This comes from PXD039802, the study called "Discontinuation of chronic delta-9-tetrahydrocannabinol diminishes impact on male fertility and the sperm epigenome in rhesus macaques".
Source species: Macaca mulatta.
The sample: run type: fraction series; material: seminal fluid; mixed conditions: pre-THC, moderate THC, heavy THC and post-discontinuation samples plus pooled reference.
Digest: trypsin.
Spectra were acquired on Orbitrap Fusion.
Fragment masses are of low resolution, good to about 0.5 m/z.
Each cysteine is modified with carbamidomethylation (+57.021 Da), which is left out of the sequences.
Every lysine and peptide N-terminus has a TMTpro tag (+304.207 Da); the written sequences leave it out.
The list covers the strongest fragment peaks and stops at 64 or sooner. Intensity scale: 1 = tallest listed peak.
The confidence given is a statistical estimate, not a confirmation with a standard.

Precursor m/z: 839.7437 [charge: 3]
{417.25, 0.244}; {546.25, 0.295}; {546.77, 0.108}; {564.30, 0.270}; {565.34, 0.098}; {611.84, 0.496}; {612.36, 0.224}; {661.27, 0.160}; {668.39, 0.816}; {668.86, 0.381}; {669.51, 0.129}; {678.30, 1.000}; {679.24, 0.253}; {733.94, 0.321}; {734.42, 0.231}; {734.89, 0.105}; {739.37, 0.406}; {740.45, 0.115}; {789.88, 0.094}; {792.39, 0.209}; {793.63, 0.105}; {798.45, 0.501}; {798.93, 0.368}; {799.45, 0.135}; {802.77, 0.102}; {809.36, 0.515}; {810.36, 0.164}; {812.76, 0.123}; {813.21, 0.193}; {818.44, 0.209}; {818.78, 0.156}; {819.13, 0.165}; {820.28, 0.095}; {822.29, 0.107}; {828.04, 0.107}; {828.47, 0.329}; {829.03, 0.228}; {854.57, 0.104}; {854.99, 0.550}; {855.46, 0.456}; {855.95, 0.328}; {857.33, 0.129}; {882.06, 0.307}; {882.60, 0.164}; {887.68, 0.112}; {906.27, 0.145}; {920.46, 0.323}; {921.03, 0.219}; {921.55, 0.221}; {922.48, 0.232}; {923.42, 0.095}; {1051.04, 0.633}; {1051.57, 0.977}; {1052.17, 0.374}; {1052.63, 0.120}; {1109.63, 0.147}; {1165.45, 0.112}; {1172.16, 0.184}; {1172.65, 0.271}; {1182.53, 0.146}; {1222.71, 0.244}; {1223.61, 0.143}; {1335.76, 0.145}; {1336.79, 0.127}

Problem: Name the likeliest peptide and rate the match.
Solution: ATFDPDTGLLMEIMNM(ox)NQR
Est. probability: 99%
Alternative assignments: -

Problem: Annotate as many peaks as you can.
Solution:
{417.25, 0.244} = y3; {546.25, 0.295} = y4-H2O; {546.77, 0.108} = unassigned; {564.30, 0.270} = y4; {565.34, 0.098} = y4 isotope; {611.84, 0.496} = b9++; {612.36, 0.224} = unassigned; {661.27, 0.160} = y5-NH3; {668.39, 0.816} = b10++; {668.86, 0.381} = unassigned; {669.51, 0.129} = unassigned; {678.30, 1.000} = y5; {679.24, 0.253} = y5 isotope; {733.94, 0.321} = unassigned; {734.42, 0.231} = unassigned; {734.89, 0.105} = unassigned; {739.37, 0.406} = b4; {740.45, 0.115} = b4 isotope; {789.88, 0.094} = unassigned; {792.39, 0.209} = unassigned; {793.63, 0.105} = unassigned; {798.45, 0.501} = b12++; {798.93, 0.368} = unassigned; {799.45, 0.135} = unassigned; {802.77, 0.102} = unassigned; {809.36, 0.515} = y6; {810.36, 0.164} = y6 isotope; {812.76, 0.123} = unassigned; {813.21, 0.193} = unassigned; {818.44, 0.209} = b5-H2O; {818.78, 0.156} = unassigned; {819.13, 0.165} = unassigned; {820.28, 0.095} = unassigned; {822.29, 0.107} = unassigned; {828.04, 0.107} = unassigned; {828.47, 0.329} = unassigned; {829.03, 0.228} = unassigned; {854.57, 0.104} = unassigned; {854.99, 0.550} = b13++; {855.46, 0.456} = unassigned; {855.95, 0.328} = unassigned; {857.33, 0.129} = unassigned; {882.06, 0.307} = unassigned; {882.60, 0.164} = unassigned; {887.68, 0.112} = unassigned; {906.27, 0.145} = unassigned; {920.46, 0.323} = b14++; {921.03, 0.219} = unassigned; {921.55, 0.221} = unassigned; {922.48, 0.232} = y7; {923.42, 0.095} = y7 isotope; {1051.04, 0.633} = b16++; {1051.57, 0.977} = y8; {1052.17, 0.374} = unassigned; {1052.63, 0.120} = unassigned; {1109.63, 0.147} = b8; {1165.45, 0.112} = y9-NH3; {1172.16, 0.184} = b18++; {1172.65, 0.271} = unassigned; {1182.53, 0.146} = y9; {1222.71, 0.244} = b9; {1223.61, 0.143} = b9 isotope; {1335.76, 0.145} = b10; {1336.79, 0.127} = b10 isotope